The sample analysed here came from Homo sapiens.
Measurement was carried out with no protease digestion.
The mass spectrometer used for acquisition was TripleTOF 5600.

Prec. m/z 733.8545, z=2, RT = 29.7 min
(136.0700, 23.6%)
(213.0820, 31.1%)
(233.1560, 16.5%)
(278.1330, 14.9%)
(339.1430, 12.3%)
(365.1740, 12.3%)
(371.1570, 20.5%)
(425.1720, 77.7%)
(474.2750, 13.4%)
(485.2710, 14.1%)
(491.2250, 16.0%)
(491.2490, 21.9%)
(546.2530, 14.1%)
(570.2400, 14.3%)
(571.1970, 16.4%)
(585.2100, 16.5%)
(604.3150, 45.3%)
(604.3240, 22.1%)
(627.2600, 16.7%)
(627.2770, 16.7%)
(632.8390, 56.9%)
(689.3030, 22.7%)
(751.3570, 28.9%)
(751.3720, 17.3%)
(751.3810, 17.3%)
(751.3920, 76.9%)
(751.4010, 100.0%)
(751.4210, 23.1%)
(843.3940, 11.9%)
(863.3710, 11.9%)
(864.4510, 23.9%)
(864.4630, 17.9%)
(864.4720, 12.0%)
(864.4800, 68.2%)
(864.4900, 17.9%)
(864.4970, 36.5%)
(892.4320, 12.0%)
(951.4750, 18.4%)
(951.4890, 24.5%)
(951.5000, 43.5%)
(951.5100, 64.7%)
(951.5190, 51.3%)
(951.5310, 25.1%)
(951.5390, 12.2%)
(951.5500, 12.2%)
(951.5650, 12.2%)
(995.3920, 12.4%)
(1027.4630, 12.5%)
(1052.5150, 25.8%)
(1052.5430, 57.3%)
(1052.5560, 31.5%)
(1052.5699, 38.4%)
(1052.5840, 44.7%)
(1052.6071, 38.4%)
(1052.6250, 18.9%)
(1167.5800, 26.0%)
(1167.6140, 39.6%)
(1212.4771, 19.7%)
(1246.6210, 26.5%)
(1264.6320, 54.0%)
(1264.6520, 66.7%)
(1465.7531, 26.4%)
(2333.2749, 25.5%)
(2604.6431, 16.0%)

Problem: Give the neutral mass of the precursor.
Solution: It comes to 1465.694 Da, via (m/z − 1.00728) × 2.

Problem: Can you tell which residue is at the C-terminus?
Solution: Arginine, symbol R.

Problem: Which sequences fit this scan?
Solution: SDPDTSLFINVCR, near certain

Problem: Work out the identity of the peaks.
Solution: [(278.1330, "y2+"), (474.2750, "FINV internal"), (491.2490, "y4+"), (585.2100, "b6-H2O+"), (604.3240, "y5+"), (751.3920, "y6+"), (863.3710, "b8+"), (864.4800, "y7+"), (951.5100, "y8+"), (1052.5560, "y9+"), (1167.5800, "y10+"), (1246.6210, "y11-H2O+"), (1264.6320, "y11+")]

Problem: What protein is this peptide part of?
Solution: Cation-independent mannose-6-phosphate receptor (IGF2R, P11717), residues 201 to 213.

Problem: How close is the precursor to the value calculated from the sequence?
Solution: With a calculated m/z of 733.8508, the error comes to +5.0 ppm.